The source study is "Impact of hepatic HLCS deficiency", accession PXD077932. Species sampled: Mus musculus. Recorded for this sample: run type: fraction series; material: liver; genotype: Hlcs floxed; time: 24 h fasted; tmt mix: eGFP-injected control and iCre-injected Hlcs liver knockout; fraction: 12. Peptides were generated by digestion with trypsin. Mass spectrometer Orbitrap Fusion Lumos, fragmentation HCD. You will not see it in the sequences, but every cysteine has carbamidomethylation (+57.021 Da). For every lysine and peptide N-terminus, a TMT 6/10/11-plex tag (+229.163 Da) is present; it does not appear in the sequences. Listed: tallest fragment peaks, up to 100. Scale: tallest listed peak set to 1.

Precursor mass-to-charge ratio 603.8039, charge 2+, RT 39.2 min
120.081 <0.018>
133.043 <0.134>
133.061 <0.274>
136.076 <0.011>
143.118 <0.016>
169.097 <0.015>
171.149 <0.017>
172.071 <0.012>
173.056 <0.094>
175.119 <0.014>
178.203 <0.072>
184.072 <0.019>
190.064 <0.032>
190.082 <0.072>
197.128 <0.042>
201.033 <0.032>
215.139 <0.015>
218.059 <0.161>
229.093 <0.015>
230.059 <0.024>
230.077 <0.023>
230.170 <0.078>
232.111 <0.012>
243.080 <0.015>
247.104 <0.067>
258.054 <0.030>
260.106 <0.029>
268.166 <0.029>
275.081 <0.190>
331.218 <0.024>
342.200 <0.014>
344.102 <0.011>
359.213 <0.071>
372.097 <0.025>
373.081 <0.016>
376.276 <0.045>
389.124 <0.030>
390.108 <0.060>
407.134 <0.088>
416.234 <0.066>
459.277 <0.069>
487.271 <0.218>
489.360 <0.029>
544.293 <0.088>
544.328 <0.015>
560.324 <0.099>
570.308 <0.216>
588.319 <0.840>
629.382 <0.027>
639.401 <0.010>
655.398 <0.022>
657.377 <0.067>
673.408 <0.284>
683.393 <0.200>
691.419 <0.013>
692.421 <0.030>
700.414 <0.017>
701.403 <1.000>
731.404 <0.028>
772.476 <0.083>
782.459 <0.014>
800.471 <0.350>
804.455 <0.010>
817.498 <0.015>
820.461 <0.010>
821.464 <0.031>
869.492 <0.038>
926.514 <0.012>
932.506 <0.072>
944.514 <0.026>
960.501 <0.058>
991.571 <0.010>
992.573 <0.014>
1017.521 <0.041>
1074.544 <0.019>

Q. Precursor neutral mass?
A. 1205.593 Da, where the mass equals 2 times (m/z − 1.00728).

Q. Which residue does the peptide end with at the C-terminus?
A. N = asparagine.

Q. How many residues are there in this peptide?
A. The peptide is 10 residues long.

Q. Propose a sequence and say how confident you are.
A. EGATLVCGGN (secure)

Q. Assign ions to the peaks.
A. y1 = 133.061, y2 = 190.082, y3 = 247.104, y4 = 407.134, b1 = 359.213, b2 = 416.234, b3 = 487.271, b4 = 588.319, b5 = 701.403, b6 = 800.471, b7 = 960.501, b8 = 1017.521, b9 = 1074.544, y2-H2O = 172.071, y2-NH3 = 173.056, y3-H2O = 229.093, y3-NH3 = 230.077, y4-H2O = 389.124, y4-NH3 = 390.108, b4-H2O = 570.308, b5-H2O = 683.393, b6-H2O = 782.459, a1 = 331.218, a3 = 459.277, a4 = 560.324, a5 = 673.408, a6 = 772.476, a7 = 932.506, int(CG-CO) = 190.064, int(TL-H2O) = 197.128, int(TL) = 215.139, int(CG) = 218.059, int(VC-CO) = 232.111, int(VC) = 260.106, int(CGG) = 275.081, immonium C(cam) = 133.043, whole tag = 230.170

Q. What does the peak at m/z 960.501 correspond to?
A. Assignment for m/z 960.501: b7, i.e. the first 7 residues (EGATLVC), charge 1+.